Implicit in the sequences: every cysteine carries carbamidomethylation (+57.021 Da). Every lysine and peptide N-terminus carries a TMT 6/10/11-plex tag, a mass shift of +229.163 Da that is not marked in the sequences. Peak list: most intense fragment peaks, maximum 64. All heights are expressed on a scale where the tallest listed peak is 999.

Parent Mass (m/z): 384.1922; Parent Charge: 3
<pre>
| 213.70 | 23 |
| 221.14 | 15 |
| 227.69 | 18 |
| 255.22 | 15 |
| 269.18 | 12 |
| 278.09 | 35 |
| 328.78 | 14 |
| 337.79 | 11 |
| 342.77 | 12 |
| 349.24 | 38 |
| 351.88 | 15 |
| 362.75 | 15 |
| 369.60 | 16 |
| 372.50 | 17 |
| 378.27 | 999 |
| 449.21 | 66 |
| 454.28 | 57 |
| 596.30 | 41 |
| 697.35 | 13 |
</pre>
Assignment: SHTFNCR
Certainty: high
Chemical formula: C45[13C]4H76N15[15N]O14S; Precursor error: -0.4 ppm; Explained intensity: 87%; Bond coverage: 3 of 6; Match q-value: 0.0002; Order not shown by the fragments: S1-H2, N5-R7
Assigned peaks: [(449.21, "y3"), (596.30, "y4"), (697.35, "y5"), (349.24, "y5(2+)"), (454.28, "b2"), (278.09, "b3(2+)"), (378.27, "parent-18(3+)")]

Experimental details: Species sampled: Homo sapiens. Peptides were generated by digestion with trypsin. Fragmentation by CID; spectra measured on Orbitrap Fusion Lumos. Fragment tolerance: 0.5 m/z.